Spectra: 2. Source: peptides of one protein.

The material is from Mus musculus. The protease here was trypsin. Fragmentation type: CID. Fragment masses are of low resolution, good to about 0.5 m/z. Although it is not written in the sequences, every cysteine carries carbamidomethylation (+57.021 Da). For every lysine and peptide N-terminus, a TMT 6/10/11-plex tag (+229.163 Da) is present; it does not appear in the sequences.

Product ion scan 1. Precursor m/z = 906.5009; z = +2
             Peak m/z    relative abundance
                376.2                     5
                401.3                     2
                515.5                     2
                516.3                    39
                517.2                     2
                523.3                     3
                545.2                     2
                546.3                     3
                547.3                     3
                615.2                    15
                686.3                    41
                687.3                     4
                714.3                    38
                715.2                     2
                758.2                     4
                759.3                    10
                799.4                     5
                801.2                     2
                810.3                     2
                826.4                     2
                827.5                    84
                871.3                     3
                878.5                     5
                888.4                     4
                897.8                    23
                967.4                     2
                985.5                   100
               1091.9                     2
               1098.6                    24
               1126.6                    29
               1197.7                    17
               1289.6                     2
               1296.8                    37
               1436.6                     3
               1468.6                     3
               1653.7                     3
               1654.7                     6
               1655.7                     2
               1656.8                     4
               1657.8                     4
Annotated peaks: 376.2 -> y1 +K | 523.3 -> y2 +F | 686.3 -> y3 +Y | 801.2 -> y4 +D | 888.4 -> y5 +S | 985.5 -> y6 +P | 1098.6 -> y7 +I | 1197.7 -> y8 +V | 1296.8 -> y9 +V | 1468.6 -> y11 +GD | 401.3 -> b2 +NG | 516.3 -> b3 +D | 615.2 -> b4 +V | 714.3 -> b5 +V | 827.5 -> b6 +I | 1126.6 -> b9 +PSD | 1289.6 -> b10 +Y | 1436.6 -> b11 +F | 871.3 -> y5-NH3 | 967.4 -> y6-H2O | 810.3 -> b6-NH3 | 799.4 -> a6 | 517.2 -> b3 13C | 687.3 -> y3 13C | 715.2 -> b5 13C
Possible peptides: {"NGDVVIPSDYFK": "99%"}

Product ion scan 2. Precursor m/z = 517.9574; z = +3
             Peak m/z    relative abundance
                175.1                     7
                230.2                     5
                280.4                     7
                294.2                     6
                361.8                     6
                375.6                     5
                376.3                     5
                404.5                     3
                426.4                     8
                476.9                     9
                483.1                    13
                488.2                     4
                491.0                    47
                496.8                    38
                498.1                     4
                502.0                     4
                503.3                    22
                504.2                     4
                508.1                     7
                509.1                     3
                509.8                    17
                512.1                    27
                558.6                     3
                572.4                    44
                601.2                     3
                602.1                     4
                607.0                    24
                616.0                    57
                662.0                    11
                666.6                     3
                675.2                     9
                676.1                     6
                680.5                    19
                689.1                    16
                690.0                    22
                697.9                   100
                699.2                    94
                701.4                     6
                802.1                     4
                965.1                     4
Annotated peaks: 175.1 -> y1 +R | 701.4 -> y5 | 294.2 -> b1^2 +K | 426.4 -> b3^2 +YT | 491.0 -> b4^2 +E | 616.0 -> b6^2 +YS | 607.0 -> b6-H2O^2 | 680.5 -> b7-H2O^2 | 572.4 -> y4 or b5^2 | 512.1 -> precursor-H2O^3
Possible peptides: {"KYTEYSFR": "99%"}

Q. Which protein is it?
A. Neogenin (Neo1, P97798).

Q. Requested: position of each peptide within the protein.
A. NGDVVIPSDYFK (388-399), KYTEYSFR (632-639).

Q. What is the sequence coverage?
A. They cover 20 of 1492 residues (1%).